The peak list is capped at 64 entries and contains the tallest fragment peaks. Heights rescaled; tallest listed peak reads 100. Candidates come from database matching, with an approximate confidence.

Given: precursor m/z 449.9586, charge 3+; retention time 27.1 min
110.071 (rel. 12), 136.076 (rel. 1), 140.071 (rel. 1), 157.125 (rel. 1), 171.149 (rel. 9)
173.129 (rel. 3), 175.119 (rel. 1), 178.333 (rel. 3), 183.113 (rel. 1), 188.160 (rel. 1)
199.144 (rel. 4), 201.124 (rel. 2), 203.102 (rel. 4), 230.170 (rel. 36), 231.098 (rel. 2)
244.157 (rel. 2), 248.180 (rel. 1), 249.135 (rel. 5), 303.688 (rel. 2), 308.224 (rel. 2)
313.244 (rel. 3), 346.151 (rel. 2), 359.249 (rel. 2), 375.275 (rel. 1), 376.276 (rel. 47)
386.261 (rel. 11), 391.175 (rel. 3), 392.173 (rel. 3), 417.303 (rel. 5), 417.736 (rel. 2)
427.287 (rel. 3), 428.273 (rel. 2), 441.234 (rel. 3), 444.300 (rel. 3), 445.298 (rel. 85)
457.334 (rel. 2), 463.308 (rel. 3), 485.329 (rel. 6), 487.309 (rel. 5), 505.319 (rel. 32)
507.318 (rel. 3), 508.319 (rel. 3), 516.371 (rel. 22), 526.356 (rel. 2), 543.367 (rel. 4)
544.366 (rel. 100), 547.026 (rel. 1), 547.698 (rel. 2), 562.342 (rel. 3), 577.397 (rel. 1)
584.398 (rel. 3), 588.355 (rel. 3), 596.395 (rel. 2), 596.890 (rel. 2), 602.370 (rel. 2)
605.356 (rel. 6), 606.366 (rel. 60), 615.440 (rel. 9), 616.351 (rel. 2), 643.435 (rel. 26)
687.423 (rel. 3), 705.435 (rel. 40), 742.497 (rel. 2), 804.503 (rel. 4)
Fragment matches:
y1: 376.276
y2: 505.319
y3: 606.366
y3²⁺: 303.688
y4: 705.435
y5: 804.503
b2: 445.298
b3: 544.366
b4: 643.435
b5: 742.497
y1-NH3: 359.249
y2-H2O: 487.309
y2-H2O²⁺: 244.157
y3-H2O: 588.355
y4-H2O: 687.423
b2-H2O: 427.287
b2-NH3: 428.273
b3-H2O: 526.356
a2: 417.303
a3: 516.371
a4: 615.440
internal VV-CO: 171.149
internal VT-CO: 173.129
internal VT-H2O: 183.113
internal VV: 199.144
internal VT: 201.124
internal TE-CO: 203.102
internal TE: 231.098
internal K(+229.16)V: 457.334
intact tag: 230.170
Plausible peptides: {"SK(+229.16)VVVTEK(+229.16)": 0.99}
Modified residues: a TMT 6/10/11-plex tag on K2 and a TMT 6/10/11-plex tag on K8 | Elemental formula: C55[13C]8H112N12[15N]2O17 | Error: +0.1 ppm | Matched intensity: 83% | Bond coverage: 6 of 7 | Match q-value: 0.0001 | Protein match: Nucleosome assembly protein 1-like 4 (NAP1L4, Q99733) | Location: 139-146 | Residues the ladder does not order: S1-K2

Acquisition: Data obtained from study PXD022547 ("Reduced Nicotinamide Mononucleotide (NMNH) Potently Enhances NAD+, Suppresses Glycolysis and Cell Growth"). The analysed material came from Homo sapiens. The sample: material: cultured cells. Enzyme used for proteolysis: trypsin. Instrument used: Orbitrap Fusion Lumos. Fragmentation used: HCD.